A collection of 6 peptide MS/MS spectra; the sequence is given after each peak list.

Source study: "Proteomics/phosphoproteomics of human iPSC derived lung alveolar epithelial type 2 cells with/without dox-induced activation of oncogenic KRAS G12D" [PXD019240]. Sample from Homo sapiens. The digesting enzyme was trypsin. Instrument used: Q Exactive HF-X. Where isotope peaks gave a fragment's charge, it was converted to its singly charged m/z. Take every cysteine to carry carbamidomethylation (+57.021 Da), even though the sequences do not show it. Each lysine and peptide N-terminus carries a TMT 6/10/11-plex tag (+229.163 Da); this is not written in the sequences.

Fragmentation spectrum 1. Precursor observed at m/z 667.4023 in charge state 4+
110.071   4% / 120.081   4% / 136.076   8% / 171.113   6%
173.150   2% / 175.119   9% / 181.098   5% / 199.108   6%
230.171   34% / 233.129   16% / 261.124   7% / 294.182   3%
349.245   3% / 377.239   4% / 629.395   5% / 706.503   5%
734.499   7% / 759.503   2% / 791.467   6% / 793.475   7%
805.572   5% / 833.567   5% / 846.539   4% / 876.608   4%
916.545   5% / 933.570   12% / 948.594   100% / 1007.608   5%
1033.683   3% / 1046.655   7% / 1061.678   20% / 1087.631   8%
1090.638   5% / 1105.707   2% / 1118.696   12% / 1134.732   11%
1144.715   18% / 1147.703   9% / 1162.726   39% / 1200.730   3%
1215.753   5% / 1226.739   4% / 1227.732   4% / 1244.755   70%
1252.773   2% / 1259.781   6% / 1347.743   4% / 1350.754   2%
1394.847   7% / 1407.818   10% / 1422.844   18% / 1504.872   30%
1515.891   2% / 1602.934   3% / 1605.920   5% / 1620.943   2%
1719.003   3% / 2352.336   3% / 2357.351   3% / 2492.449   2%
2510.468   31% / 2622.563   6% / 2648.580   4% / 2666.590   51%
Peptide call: FKVDLTPYPTISSINKR
Estimated confidence: 99%
Close rivals: none
Precursor mass error: +1.0 ppm | Share of listed intensity explained: 82% | Bond coverage: 14 of 16 | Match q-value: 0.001
Ions assigned: y1 175.119; y4 759.503; y5 846.539; y6 933.570; y7 1046.655; y8 1147.703; y9 1244.755; y10 1407.818; y11 1504.872; y12 1605.920; y13 1719.003; b1 377.239; b2 734.499; b3 833.567; b4 948.594; b5 1061.678; b6 1162.726; b7 1259.781; b8 1422.844; b10 1620.943; y3-NH3 629.395; y6-NH3 916.545; y9-H2O 1226.739; y9-NH3 1227.732; b6-H2O 1144.715; b10-H2O 1602.934; a1 349.245; a2 706.503; a3 805.572; a5 1033.683; a6 1134.732; a8 1394.847; precursor 2666.590; TP-CO internal 171.113; TP-H2O internal 181.098; TP internal 199.108; PY-CO internal 233.129; PY internal 261.124; Imm-F 120.081; Imm-Y 136.076; cleaved tag 230.171

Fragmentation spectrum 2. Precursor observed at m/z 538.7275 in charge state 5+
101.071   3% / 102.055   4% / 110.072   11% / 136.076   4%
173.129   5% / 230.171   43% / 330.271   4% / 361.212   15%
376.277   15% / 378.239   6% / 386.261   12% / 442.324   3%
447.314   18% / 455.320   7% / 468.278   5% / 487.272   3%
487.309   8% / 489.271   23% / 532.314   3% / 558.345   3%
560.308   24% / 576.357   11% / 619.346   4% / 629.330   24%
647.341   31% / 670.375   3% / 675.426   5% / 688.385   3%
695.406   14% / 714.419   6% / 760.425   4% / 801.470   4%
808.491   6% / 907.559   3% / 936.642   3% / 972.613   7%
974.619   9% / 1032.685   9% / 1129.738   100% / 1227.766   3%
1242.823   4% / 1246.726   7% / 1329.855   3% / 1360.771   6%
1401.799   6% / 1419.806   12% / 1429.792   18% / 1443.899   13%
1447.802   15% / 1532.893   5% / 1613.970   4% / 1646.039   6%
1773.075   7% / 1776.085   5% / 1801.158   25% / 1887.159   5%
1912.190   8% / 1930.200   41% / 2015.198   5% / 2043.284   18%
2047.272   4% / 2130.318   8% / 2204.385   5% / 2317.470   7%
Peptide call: MQASIEKGGSLPKVEAK
Estimated confidence: 99%
Close rivals: none
Precursor mass error: -0.3 ppm | Share of listed intensity explained: 76% | Bond coverage: 15 of 16 | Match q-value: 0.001
Ions assigned: y1 376.277; y2 447.314; y3 576.357; y4 675.426; y5 1032.685; y6 1129.738; y7 1242.823; y8 1329.855; y10 1443.899; y11 1801.158; y12 1930.200; y13 2043.284; y14 2130.318; b1 361.212; b2 489.271; b3 560.308; b4 647.341; b5 760.425; b7 1246.726; b9 1360.771; b10 1447.802; b13 2015.198; y3-H2O 558.345; y12-H2O 1912.190; b4-H2O 629.330; b10-H2O 1429.792; a3 532.314; a4 619.346; a10 1419.806; PK internal 455.320; EK internal 487.309; Imm-Q 101.071; Imm-E 102.055; cleaved tag 230.171

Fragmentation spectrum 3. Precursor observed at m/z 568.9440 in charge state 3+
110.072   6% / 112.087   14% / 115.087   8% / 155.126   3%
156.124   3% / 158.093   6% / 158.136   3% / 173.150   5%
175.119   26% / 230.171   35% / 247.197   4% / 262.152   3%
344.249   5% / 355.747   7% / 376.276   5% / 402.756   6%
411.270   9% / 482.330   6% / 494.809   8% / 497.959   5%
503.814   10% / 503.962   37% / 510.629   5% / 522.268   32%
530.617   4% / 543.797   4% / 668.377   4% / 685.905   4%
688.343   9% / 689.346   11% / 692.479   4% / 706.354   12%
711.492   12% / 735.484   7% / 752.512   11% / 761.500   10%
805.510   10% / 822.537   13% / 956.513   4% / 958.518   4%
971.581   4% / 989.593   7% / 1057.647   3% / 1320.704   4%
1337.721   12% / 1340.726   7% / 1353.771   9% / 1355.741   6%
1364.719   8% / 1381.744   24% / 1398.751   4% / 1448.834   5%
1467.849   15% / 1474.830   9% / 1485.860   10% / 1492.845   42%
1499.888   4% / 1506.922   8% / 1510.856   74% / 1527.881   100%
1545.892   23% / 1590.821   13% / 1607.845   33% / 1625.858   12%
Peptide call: RLPRS[Phospho]PS[Phospho]PYSR
Estimated confidence: 90%
Close rivals: none
Precursor mass error: -0.6 ppm | Share of listed intensity explained: 20% | Bond coverage: 4 of 10 | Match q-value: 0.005
Ions assigned: y1 175.119; y2 262.152; y4 522.268; b4 752.512; y1-NH3 158.093; y6-H3PO4 688.343; b2-NH3 482.330; b4-NH3 735.484; b5-H3PO4²⁺ 411.270; Imm-R-NH3 112.087; cleaved tag 230.171

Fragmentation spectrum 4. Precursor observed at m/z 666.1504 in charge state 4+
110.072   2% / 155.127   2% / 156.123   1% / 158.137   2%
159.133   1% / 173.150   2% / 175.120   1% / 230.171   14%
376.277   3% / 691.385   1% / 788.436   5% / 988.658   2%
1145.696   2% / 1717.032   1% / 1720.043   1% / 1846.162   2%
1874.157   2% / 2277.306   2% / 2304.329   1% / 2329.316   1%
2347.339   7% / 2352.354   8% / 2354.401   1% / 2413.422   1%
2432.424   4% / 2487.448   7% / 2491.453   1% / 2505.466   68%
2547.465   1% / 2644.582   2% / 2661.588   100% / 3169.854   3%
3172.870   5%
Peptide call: KGKQEEEKPGEEK
Estimated confidence: 90%
Close rivals: none
Precursor mass error: +0.1 ppm | Share of listed intensity explained: 50% | Bond coverage: 4 of 12 | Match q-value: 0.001
Ions assigned: y1 376.277; y4 691.385; y5 788.436; y6 1145.696; b8 1874.157; a8 1846.162; precursor 2661.588; cleaved tag 230.171

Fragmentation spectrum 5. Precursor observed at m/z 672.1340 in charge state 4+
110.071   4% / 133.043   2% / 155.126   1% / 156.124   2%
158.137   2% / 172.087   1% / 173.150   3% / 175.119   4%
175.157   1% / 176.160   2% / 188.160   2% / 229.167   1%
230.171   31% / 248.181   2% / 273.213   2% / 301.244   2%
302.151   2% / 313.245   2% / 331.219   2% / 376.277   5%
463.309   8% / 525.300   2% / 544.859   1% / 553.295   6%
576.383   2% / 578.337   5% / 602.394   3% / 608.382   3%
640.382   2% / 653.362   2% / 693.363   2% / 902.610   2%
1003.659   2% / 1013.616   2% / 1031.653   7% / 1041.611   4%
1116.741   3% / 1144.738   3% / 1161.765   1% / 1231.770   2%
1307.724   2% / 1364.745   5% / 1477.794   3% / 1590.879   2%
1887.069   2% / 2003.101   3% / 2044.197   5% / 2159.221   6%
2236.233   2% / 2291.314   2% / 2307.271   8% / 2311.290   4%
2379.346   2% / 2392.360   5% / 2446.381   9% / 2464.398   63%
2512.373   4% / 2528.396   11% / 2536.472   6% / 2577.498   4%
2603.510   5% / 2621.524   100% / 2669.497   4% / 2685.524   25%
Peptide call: TTIKEISM[Oxidation]QKEDDSK
Estimated confidence: 90%
Close rivals: none
Precursor mass error: -0.3 ppm | Share of listed intensity explained: 28% | Bond coverage: 10 of 14 | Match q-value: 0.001
Ions assigned: y1 376.277; y2 463.309; y3 578.337; y4 693.363; y7 1307.724; b1 331.219; b4 902.610; b5 1031.653; b6 1144.738; b7 1231.770; y9-CH4SO 1477.794; y10-CH4SO 1590.879; y13-H2O 2236.233; y14-CH4SO 2291.314; b12-CH4SO 2044.197; b13-CH4SO 2159.221; a5 1003.659; a6 1116.741; precursor 2685.524; cleaved tag 230.171

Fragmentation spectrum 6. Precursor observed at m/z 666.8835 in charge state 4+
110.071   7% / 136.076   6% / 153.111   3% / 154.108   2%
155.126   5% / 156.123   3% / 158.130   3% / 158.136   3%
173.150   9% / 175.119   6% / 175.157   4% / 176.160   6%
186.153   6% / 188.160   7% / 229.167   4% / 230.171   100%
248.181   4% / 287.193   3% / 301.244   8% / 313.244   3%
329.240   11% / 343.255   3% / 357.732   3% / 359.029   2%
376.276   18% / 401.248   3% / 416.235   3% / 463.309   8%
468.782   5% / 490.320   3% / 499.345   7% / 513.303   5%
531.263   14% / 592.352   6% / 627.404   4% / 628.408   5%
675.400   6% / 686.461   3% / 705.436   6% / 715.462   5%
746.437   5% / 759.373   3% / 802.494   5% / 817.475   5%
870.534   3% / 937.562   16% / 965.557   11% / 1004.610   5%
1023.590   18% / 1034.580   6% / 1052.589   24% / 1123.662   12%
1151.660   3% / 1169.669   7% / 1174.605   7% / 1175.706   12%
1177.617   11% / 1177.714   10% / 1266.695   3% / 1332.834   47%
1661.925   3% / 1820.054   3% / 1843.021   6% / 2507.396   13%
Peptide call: GEDVETSKKWAAGQNK
Estimated confidence: 90%
Close rivals: none
Precursor mass error: -0.2 ppm | Share of listed intensity explained: 29% | Bond coverage: 9 of 15 | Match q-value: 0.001
Ions assigned: y1 376.276; y2 490.320; y4 675.400; y5 746.437; y6 817.475; b1 287.193; b2 416.235; b3 531.263; b5 759.373; cleaved tag 230.171